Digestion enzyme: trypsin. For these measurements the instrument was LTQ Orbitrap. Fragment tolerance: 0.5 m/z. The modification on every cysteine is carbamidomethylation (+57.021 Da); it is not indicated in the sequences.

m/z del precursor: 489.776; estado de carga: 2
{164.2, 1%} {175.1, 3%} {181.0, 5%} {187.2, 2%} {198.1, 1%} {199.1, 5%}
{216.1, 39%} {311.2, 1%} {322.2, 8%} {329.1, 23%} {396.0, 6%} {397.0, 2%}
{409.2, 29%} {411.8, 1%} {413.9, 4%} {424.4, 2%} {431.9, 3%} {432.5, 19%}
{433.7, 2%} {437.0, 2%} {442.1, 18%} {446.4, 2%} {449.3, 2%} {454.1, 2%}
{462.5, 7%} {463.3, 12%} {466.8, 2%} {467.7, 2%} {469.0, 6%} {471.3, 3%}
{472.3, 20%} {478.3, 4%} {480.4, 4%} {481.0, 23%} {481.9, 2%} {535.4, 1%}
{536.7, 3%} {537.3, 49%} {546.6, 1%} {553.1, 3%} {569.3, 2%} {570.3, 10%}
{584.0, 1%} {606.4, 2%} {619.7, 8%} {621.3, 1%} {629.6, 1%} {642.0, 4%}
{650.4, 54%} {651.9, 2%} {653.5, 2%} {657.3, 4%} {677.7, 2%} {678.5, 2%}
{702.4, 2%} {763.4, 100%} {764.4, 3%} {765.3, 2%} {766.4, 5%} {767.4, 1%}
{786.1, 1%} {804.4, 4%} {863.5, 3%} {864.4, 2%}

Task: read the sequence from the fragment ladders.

Precursor: m/z 489.776; charge: 2+; neutral mass: 977.537 Da.

y ions in order from the C-terminus, measured from water plus a proton (19.018):
y1 175.1: +156.1 = R
y2 322.2: +147.1 = F
y3 409.2: +87.0 = S
y4 537.3: +128.1 = K/Q
y5 650.4: +113.1 = L/I
y6 763.4: +113.0 = L/I
Final y -> MH+: 215.1 = a gap, perhaps K/Q + S, or N + T

Series: b; read from: N-terminus; start: a proton (1.007):
b2 216.1: +215.1 = a gap, perhaps K/Q + S, or N + T
b3 329.1: +113.0 = L/I
b5 570.3: +241.2 = a gap, perhaps K/Q + L/I
b6 657.3: +87.0 = S
b7 804.4: +147.1 = F
Subtracting water and the last b ion from MH+: 156.1 = R

These steps get as far as <gap 215.1>LL(K/Q)SFR, leaving the gaps open. L = Leu or Ile.

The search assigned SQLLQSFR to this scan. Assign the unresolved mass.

Gap 215.1 -> SQ (215.091)
Total: 977.529 Da calculated, 977.537 Da from the precursor.

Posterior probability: 0.99
Peak labels:
- y1, 175.1
- y2, 322.2
- y3, 409.2
- y4, 537.3
- y5, 650.4
- y6, 763.4
- y7++, 446.4
- b2, 216.1
- b3, 329.1
- b5, 570.3
- b6, 657.3
- b7, 804.4
- b2-NH3, 199.1
- p-H2O++, 481.0
- y6 iso1, 764.4